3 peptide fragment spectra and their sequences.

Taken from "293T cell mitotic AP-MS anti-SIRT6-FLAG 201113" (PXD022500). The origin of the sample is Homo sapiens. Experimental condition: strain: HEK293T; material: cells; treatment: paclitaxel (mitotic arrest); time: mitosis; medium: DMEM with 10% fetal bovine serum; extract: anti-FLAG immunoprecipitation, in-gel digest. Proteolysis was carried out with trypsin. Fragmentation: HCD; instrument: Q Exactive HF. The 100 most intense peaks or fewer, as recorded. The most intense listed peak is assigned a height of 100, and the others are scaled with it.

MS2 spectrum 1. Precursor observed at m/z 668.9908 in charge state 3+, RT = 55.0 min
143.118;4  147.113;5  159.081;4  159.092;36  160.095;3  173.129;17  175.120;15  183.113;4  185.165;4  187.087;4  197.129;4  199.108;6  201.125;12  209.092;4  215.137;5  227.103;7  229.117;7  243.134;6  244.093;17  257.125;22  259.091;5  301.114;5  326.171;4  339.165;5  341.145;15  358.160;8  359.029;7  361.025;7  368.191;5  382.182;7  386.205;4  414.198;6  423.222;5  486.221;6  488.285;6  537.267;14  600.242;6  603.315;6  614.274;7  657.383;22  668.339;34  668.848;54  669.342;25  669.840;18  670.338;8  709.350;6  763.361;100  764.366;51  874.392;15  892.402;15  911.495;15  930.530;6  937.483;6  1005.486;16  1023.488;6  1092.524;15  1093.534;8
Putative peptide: GAQVEEIWSLEPENFEK
Probability: 99%
Chemical formula: C90H133N21O31
Precursor error: +1.5 ppm
Protein match: Ubiquitin carboxyl-terminal hydrolase isozyme L5 (UCHL5, Q9Y5K5)
Peaks accounted for:
147.113 → y1
423.222 → y3
537.267 → y4
763.361 → y6
382.182 → y6++
892.402 → y7
1005.486 → y8
1092.524 → y9
257.125 → b3
614.274 → b6
874.392 → y7-H2O
339.165 → b4-NH3
709.350 → b7-H2O
173.129 → SL-CO internal
183.113 → SL-H2O internal
199.108 → EP-CO internal
201.125 → SL internal
209.092 → EP-H2O internal
215.137 → EI-CO internal
227.103 → EP internal
229.117 → VE internal
243.134 → EI internal
244.093 → EN internal
259.091 → EE internal
341.145 → PEN internal
358.160 → VEE internal
486.221 → QVEE internal
159.092 → immonium W
160.095 → immonium W 13C
764.366 → y6 13C
1093.534 → y9 13C

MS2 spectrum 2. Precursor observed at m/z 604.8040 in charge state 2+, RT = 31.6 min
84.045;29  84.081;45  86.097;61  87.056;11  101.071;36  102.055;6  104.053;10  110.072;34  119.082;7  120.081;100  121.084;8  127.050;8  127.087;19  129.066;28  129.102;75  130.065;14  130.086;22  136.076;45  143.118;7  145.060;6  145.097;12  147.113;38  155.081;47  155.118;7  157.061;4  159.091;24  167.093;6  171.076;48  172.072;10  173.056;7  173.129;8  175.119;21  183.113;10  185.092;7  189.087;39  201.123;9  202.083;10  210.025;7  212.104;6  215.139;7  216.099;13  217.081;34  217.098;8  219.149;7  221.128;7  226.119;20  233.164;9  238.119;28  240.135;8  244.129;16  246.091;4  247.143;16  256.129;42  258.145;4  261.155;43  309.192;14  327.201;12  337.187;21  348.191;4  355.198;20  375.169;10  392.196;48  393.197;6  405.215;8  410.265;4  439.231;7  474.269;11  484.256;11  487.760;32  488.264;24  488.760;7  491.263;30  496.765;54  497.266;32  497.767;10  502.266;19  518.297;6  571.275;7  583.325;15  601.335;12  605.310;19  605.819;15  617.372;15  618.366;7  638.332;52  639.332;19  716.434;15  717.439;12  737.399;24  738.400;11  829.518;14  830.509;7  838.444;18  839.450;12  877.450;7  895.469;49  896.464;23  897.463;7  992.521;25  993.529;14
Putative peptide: TDPGTVFVMNK
Probability: 99%
Chemical formula: C53H85N13O17S
Precursor error: +2.3 ppm
Protein match: Large ribosomal subunit protein mL39 (MRPL39, Q9NYK5)
Peaks accounted for:
147.113 → y1
261.155 → y2
392.196 → y3
491.263 → y4
638.332 → y5
737.399 → y6
838.444 → y7
895.469 → y8
992.521 → y9
496.765 → y9++
217.081 → b2
571.275 → b6
129.102 → y1-H2O
130.086 → y1-NH3
244.129 → y2-NH3
375.169 → y3-NH3
877.450 → y8-H2O
439.231 → y8-H2O++
487.760 → y9-H2O++
189.087 → a2
238.119 → PGT-H2O internal
240.135 → GTV-H2O internal
256.129 → PGT internal
258.145 → GTV internal
348.191 → TVF internal
355.198 → PGTV internal
405.215 → GTVF internal
502.266 → PGTVF internal
601.335 → PGTVFV internal
84.081 → immonium K-NH3
87.056 → immonium N
104.053 → immonium M
120.081 → immonium F
121.084 → immonium F 13C
393.197 → y3 13C
488.264 → y9-H2O++ 13C
497.266 → y9++ 13C
497.767 → y9++ 13C2
639.332 → y5 13C
738.400 → y6 13C
839.450 → y7 13C
993.529 → y9 13C

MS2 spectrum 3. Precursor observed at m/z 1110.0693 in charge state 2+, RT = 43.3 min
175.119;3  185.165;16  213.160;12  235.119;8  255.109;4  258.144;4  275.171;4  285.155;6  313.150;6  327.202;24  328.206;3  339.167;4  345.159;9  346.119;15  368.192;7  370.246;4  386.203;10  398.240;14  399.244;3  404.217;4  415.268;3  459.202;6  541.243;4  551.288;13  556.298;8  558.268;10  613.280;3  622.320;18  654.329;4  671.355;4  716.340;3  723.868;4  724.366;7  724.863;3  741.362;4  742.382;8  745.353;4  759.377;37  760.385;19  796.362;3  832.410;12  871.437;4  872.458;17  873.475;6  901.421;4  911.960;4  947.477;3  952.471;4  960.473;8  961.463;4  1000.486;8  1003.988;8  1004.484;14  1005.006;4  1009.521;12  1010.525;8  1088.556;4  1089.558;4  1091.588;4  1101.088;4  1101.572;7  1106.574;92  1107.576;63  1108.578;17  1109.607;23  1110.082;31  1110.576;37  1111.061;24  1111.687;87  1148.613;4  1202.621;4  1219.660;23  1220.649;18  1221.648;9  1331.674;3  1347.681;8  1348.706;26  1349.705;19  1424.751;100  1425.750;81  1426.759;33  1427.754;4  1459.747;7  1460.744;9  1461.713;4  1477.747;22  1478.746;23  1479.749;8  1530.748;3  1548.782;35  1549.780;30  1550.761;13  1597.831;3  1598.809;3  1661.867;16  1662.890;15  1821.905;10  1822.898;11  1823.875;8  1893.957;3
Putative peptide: LVNAC(+57.02)LAEELPHIHAFEQK
Probability: 99%
Chemical formula: C99H155N27O29S
Precursor error: +1.6 ppm
Protein match: BolA-like protein 2 (BOLA2, Q9H3K6)
Peaks accounted for:
275.171 → y2
404.217 → y3
551.288 → y4
622.320 → y5
759.377 → y6
872.458 → y7
1009.521 → y8
1106.574 → y9
1219.660 → y10
1348.706 → y11
1477.747 → y12
1548.782 → y13
1661.867 → y14
1821.905 → y15
1003.988 → y17++
213.160 → b2
327.202 → b3
398.240 → b4
558.268 → b5
671.355 → b6
742.382 → b7
871.437 → b8
1000.486 → b9
1347.681 → b12
1460.744 → b13
1597.831 → b14
258.144 → y2-NH3
386.203 → y3-H2O
741.362 → y6-H2O
1088.556 → y9-H2O
1089.558 → y9-NH3
1202.621 → y10-NH3
1331.674 → y11-NH3
1459.747 → y12-H2O
1530.748 → y13-H2O
541.243 → b5-NH3
654.329 → b6-NH3
185.165 → a2
370.246 → a4
1101.572 → parent-NH3++
235.119 → PH internal
285.155 → VNA internal
345.159 → AC(+57.02)L internal
346.119 → NAC(+57.02) internal
459.202 → NAC(+57.02)L internal
556.298 → PHIHA internal
328.206 → b3 13C
399.244 → b4 13C
760.385 → y6 13C
1004.484 → y17++ 13C
1010.525 → y8 13C
1107.576 → y9 13C
1108.578 → y9 13C2
1349.705 → y11 13C
1478.746 → y12 13C
1479.749 → y12 13C2
1549.780 → y13 13C
1822.898 → y15 13C